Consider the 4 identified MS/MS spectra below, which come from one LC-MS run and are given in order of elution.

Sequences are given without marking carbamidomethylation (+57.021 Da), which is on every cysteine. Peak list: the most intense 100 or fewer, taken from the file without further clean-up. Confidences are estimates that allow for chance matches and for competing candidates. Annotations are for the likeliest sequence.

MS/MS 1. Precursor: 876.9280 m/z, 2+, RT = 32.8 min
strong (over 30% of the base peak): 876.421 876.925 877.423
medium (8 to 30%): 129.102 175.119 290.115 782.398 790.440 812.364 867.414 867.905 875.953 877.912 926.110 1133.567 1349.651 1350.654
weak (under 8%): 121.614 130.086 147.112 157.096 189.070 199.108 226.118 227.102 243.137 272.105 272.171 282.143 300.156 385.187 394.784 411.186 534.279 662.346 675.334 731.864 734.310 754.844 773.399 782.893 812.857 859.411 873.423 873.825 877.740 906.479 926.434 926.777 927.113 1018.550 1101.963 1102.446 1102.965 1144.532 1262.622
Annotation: 175.119 y1 +R, 662.346 y5, 790.440 y6 +K, 1018.550 y8 +LD, 1133.567 y9 +D, 1262.622 y10 +E, 1349.651 y11 +S, 675.334 y11^2, 731.864 y12^2 +I, 782.398 y13^2 +T, 189.070 b2 +GM, 290.115 b3 +T, 734.310 b7, 773.399 y13-H2O^2, 272.105 b3-H2O, 385.187 b4-H2O, 867.414 parent-H2O^2, 867.905 parent-NH3^2, 782.893 y13^2+i, 1350.654 y11+i
Match: GMTISEDLDKTEKER via the M+1 peak [very strong, 99%]
Mods: none
Molecular formula: C71H122N20O29S
Explained intensity: 28%
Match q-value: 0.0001
Order not shown by the fragments: G1-M2, L8-D9, T11-E14

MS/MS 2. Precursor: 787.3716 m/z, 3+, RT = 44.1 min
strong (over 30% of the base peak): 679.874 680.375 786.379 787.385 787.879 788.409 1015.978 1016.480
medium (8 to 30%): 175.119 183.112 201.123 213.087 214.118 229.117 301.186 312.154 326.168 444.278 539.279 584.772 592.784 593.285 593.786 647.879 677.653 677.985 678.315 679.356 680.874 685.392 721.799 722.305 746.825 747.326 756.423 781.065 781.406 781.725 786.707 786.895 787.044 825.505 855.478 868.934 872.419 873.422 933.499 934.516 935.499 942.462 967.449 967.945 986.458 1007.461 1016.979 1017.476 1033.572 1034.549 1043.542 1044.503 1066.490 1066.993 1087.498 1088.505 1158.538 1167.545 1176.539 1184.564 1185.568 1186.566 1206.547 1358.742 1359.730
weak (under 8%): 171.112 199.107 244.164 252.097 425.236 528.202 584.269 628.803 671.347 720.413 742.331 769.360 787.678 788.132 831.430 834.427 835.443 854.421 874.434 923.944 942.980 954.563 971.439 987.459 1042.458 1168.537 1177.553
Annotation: 244.164 y2 +PK, 301.186 y3 +G, 671.347 y6 +NQQ, 872.419 y8 +SN, 986.458 y9 +N, 1087.498 y10 +T, 1184.564 y11 +P, 592.784 y11^2, 923.944 y17^2, 967.449 y18^2 +S, 1015.978 y19^2 +P, 677.653 y19^3, 1066.490 y20^2 +T, 229.117 b2 +EV, 742.331 b7, 1176.539 b11, 854.421 y8-H2O, 1167.545 y11-NH3, 584.269 y11-NH3^2, 1007.461 y19-NH3^2, 312.154 b3-H2O, 1158.538 b11-H2O, 201.123 a2, 593.285 y11^2+i, 593.786 y11^2+2i, 677.985 y19^3+i, 678.315 y19^3+2i, 873.422 y8+i, 967.945 y18^2+i, 987.459 y9+i, 1016.480 y19^2+i, 1016.979 y19^2+2i, 1017.476 y19^2+3i, 1066.993 y20^2+i, 1088.505 y10+i, 1185.568 y11+i, 1186.566 y11+2i
Match: EVTPSNNDILAPTNSNNQQGPK with a sodium ion in place of a proton (+21.982 Da) (unlocalised) [strong, 90%]

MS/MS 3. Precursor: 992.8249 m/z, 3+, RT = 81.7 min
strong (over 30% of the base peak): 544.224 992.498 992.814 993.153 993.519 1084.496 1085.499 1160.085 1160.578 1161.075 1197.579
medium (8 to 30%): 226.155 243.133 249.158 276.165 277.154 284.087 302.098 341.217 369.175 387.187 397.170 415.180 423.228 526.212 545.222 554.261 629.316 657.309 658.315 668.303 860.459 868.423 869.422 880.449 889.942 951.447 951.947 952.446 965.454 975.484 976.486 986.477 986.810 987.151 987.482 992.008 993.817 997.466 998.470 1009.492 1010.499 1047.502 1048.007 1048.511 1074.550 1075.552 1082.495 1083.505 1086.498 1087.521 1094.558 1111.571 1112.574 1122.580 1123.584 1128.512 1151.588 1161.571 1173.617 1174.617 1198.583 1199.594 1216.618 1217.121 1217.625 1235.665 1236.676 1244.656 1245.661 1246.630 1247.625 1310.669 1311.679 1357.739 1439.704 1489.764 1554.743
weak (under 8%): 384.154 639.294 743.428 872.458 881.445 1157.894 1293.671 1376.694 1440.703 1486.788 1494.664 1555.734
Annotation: 423.228 y3 +FEK, 554.261 y4 +M, 668.303 y5 +N, 868.423 y7 +SL, 997.466 y8 +E, 1084.496 y9 +S, 1197.579 y10 +L, 1310.669 y11 +L, 1439.704 y12 +E, 1554.743 y13 +D, 1047.502 y18^2, 1111.571 y19^2 +K, 1160.085 y20^2 +P, 1216.618 y21^2 +I, 302.098 b3 +EGD, 415.180 b4 +L, 544.224 b5 +E, 657.309 b6 +I, 1293.671 b12, 889.942 b16^2, 284.087 b3-H2O, 397.170 b4-H2O, 526.212 b5-H2O, 639.294 b6-H2O, 387.187 a4, 629.316 a6, 986.477 parent-H2O^3, 226.155 internal PK, 243.133 internal LE, 545.222 b5+i, 658.315 b6+i, 869.422 y7+i, 986.810 parent-H2O^3+i, 987.151 parent-H2O^3+2i, 987.482 parent-H2O^3+3i, 998.470 y8+i, 1048.007 y18^2+i, 1048.511 y18^2+2i, 1085.499 y9+i, 1086.498 y9+2i, 1160.578 y20^2+i, 1161.075 y20^2+2i, 1161.571 y20^2+3i, 1198.583 y10+i, 1199.594 y10+2i, 1217.121 y21^2+i, 1217.625 y21^2+2i, 1311.679 y11+i, 1440.703 y12+i, 1555.734 y13+i
Match: EGDLEIPKPDKAQDELLSESLNMFEK via the M+1 peak [very strong, 99%]
Mods: none
Molecular formula: C129H207N31O47S
Explained intensity: 52%
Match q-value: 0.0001
Order not shown by the fragments: E1-D3, P9-A12, S20-L21, F24-K26

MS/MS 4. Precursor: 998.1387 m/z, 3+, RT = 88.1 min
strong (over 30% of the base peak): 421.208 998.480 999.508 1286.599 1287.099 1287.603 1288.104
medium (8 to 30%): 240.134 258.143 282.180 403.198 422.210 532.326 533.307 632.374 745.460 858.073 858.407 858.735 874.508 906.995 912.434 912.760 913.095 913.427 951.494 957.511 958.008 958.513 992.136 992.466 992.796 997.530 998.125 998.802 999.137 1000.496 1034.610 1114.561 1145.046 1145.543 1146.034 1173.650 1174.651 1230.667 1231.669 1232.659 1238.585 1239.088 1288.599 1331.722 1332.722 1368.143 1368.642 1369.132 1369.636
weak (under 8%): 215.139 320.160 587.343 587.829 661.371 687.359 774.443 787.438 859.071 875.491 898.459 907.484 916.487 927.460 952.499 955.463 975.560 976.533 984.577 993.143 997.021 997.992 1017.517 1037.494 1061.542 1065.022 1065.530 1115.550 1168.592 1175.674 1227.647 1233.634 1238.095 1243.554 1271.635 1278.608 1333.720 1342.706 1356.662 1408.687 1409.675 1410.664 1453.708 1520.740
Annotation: 533.307 y5, 632.374 y6 +V, 745.460 y7 +L, 874.508 y8 +E, 975.560 y9 +T, 1173.650 y11 +PT, 1230.667 y12 +G, 1331.722 y13 +T, 1000.496 y19^2, 1065.022 y20^2 +E, 1145.046 y21^2 +C, 1238.095 y22^2 +W, 1286.599 y23^2 +P, 858.073 y23^3, 1368.143 y24^2 +Y, 912.434 y24^3, 258.143 b2 +EK, 421.208 b3 +Y, 1409.675 b25^2, 240.134 b2-H2O, 403.198 b3-H2O, 992.136 parent-H2O^3, 215.139 internal LT, 422.210 b3+i, 858.407 y23^3+i, 858.735 y23^3+2i, 859.071 y23^3+3i, 912.760 y24^3+i, 913.095 y24^3+2i, 913.427 y24^3+3i, 992.466 parent-H2O^3+i, 992.796 parent-H2O^3+2i, 1065.530 y20^2+i, 1145.543 y21^2+i, 1174.651 y11+i, 1231.669 y12+i, 1287.099 y23^2+i, 1287.603 y23^2+2i, 1288.104 y23^2+3i, 1332.722 y13+i, 1333.720 y13+2i, 1368.642 y24^2+i
Match: EKYPWCEFAEDALTGPTTELVSSLAR, carrying a sodium ion in place of a proton (+21.982 Da) at an undetermined site [strong, 90%]

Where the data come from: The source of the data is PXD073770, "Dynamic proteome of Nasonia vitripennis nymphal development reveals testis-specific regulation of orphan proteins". Species of origin: Nasonia vitripennis. enzyme=trypsin. The peptides were measured on Q Exactive HF.